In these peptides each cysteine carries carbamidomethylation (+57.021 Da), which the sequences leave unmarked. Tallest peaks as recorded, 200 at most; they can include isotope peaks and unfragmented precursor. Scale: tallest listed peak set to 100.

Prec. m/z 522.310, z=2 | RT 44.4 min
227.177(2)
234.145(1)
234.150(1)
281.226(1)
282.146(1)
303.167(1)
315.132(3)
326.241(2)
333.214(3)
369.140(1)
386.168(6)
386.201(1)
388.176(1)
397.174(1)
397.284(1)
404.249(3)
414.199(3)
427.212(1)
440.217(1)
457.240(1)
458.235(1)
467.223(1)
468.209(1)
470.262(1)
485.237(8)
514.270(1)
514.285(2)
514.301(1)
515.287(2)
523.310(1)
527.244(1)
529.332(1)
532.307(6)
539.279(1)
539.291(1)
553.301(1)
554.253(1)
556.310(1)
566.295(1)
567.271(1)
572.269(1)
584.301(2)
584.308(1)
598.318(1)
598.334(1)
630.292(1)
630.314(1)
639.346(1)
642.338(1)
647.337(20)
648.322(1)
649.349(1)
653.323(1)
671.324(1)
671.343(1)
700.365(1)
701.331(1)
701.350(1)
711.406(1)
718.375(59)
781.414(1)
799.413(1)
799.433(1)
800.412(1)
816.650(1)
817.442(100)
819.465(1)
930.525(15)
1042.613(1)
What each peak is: 234.15 (y2); 333.21 (y3); 404.25 (y4); 532.31 (y5); 647.34 (y6); 718.38 (y7); 817.44 (y8); 930.53 (y9); 227.18 (b2); 326.24 (b3); 397.28 (b4); 711.41 (b7); 514.30 (y5-H2O); 630.31 (y6-NH3); 700.37 (y7-H2O); 701.35 (y7-NH3); 799.43 (y8-H2O); 315.13 (ADQ internal); 386.17 (ADQA internal); 386.20 (QAVS internal); 414.20 (VADQ internal)
Rank 1: LLVADQAVSK [secure, 99%]
Modifications: none
Formula: C46H82N12O15
Monoisotopic mass: 1042.6023 Da
Intensity explained: 85%
Bonds covered: 8 of 9
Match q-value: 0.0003
Precursor neutral mass: 1042.605 Da

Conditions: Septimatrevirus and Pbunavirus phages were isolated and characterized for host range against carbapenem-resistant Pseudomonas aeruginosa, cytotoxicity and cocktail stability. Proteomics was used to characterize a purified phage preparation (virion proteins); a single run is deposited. For digestion, trypsin was used. Data acquired on timsTOF HT.